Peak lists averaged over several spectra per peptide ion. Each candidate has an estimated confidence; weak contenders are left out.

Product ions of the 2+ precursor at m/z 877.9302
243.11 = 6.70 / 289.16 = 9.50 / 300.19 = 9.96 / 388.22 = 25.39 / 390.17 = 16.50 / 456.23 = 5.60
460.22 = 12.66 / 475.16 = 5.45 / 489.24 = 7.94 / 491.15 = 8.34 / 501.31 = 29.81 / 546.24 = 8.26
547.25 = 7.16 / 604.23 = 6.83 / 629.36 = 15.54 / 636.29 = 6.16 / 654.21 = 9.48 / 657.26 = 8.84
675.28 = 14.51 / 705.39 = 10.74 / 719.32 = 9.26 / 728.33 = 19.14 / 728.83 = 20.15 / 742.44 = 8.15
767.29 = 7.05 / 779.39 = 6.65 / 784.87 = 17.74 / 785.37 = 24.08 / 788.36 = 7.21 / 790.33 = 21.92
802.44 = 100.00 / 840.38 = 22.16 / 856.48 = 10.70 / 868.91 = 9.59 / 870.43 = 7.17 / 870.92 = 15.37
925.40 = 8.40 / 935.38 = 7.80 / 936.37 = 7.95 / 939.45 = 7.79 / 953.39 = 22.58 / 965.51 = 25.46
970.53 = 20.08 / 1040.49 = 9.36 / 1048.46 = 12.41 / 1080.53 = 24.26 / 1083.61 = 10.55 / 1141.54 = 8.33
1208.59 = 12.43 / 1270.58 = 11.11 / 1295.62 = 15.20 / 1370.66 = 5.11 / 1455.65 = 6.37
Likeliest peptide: SVIC[Carbamidomethyl]SQDYPGFIVNR
How sure: 99%
Close rivals: none in contention
Mods: carbamidomethylation on C4
Calculated monoisotopic mass: 1753.8458 Da
Order not shown by the fragments: S1-V2, G10-F11, N14-R15
Marked peaks:
289.16,y2
300.19,b3
388.22,y3
460.22,b4
491.15,internal-C[Carbamidomethyl]SQD
501.31,y4
547.25,b5
705.39,y6
719.32,y12-H2O²⁺
728.33,y12²⁺
728.83,y12²⁺ M+1
784.87,y13²⁺
785.37,y13²⁺ M+1
790.33,b7
802.44,y7
868.91,precursor-H2O²⁺
925.40,a8
935.38,b8-H2O
936.37,b8-H2O M+1
953.39,b8
965.51,y8
1080.53,y9
1208.59,y10
1295.62,y11
1455.65,y12

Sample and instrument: The biological material was derived from Zea mays. Fragmentation: CID.